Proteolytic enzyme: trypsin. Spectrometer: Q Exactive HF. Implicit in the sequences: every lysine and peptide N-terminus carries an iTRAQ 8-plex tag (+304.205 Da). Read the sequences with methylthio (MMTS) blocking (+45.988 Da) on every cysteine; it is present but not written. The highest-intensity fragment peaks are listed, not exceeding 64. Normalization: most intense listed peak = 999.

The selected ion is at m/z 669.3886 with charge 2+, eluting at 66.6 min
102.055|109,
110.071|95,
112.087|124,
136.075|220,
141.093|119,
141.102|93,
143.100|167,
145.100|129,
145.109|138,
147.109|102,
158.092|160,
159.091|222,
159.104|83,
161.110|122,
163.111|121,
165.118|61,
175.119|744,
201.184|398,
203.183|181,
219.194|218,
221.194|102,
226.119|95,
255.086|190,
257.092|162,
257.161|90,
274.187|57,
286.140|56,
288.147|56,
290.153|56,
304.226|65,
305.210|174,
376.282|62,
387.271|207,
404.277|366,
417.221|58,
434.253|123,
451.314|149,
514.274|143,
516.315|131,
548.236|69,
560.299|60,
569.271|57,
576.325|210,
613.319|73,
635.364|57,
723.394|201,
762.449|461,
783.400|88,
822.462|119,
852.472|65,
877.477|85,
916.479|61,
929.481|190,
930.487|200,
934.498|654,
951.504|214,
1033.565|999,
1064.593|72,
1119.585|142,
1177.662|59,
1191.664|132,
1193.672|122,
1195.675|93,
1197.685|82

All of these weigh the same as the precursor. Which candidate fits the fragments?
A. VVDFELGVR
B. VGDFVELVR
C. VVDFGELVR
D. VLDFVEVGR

B fits best. A count of matched b and y ions gives 5 for A, 13 for B, 9 for C and 3 for D.

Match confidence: confident, 99%
Ions assigned: 175.119 = y1, 934.498 = y8, 762.449 = y6, 404.277 = b1, 951.504 = b6, 576.325 = b3, 387.271 = y3, 723.394 = b4, 305.210 = tag ion, 158.092 = y1-NH3, 516.315 = y4, 112.087 = immonium R-NH3, 822.462 = b5, 102.055 = immonium E, 257.161 = y2-NH3, 877.477 = y7, 1064.593 = b7, 376.282 = a1, 916.479 = y8-H2O, 274.187 = y2